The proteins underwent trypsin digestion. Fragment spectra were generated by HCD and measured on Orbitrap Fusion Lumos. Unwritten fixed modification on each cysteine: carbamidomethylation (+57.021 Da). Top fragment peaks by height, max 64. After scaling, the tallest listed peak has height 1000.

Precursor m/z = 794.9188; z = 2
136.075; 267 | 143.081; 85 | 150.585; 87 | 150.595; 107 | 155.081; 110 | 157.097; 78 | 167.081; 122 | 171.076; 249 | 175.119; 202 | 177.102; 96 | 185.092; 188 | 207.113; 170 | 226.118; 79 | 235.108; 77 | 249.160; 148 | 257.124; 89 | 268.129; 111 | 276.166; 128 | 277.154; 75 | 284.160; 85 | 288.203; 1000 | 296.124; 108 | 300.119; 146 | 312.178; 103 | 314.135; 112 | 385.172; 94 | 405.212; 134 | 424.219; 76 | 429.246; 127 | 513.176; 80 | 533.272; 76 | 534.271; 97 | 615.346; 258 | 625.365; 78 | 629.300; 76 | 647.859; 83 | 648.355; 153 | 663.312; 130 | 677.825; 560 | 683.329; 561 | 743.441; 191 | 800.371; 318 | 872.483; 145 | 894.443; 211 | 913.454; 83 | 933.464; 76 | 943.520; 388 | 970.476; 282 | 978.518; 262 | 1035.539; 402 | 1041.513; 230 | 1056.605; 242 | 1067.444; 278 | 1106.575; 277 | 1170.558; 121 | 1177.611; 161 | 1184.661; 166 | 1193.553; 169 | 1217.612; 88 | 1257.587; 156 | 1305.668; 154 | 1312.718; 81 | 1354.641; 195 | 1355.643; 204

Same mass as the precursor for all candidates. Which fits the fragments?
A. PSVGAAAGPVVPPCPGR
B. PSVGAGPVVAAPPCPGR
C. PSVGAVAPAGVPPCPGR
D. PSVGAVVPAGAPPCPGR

A, that is, PSVGAAAGPVVPPCPGR. A count of matched b and y ions gives 9 for A, 6 for B, 6 for C and 6 for D.

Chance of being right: 0.99
Assignments:
- y1, 175.12
- y6, 683.33
- y9, 978.52
- y10, 1035.54
- y11, 1106.58
- y12, 1177.61
- y14, 1305.67
- b2, 185.09
- b3, 284.16
- b2-18, 167.08
- a2, 157.10
- int(AGP), 226.12